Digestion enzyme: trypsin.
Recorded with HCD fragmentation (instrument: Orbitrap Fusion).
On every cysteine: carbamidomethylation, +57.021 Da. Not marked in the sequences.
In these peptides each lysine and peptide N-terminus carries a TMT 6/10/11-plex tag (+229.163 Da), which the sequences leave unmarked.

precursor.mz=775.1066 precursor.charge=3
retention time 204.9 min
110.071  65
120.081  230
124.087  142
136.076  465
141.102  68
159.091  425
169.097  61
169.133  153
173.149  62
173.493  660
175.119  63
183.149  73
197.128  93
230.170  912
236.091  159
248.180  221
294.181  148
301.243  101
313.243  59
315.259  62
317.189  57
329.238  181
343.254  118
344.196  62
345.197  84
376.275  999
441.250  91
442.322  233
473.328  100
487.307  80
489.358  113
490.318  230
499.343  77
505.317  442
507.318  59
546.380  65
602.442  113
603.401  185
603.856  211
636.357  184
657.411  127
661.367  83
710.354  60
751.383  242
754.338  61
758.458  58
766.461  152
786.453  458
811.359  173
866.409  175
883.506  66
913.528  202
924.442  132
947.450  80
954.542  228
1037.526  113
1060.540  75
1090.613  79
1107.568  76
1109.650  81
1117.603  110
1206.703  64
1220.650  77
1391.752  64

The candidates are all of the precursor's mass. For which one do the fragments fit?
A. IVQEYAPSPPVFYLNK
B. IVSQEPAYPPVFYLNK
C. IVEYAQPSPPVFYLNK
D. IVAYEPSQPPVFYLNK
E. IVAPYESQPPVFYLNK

(B)
Matched ions (b and y): 11 for A, 15 for B, 11 for C, 11 for D and 11 for E.

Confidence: 99%
Identified fragments: 376.28 y(1) | 490.32 y(2) | 603.40 y(3) | 766.46 y(4) | 913.53 y(5) | 1109.65 y(7) | 1206.70 y(8) | 603.86 y(8)(2+) | 343.25 b(1) | 442.32 b(2) | 657.41 b(4) | 786.45 b(5) | 883.51 b(6) | 954.54 b(7) | 1117.60 b(8) | 315.26 a(1) | 758.46 a(5) | 294.18 int(PPV) | 344.20 int(PVF) | 441.25 int(PPVF) | 120.08 Imm-F | 136.08 Imm-Y | 230.17 whole tag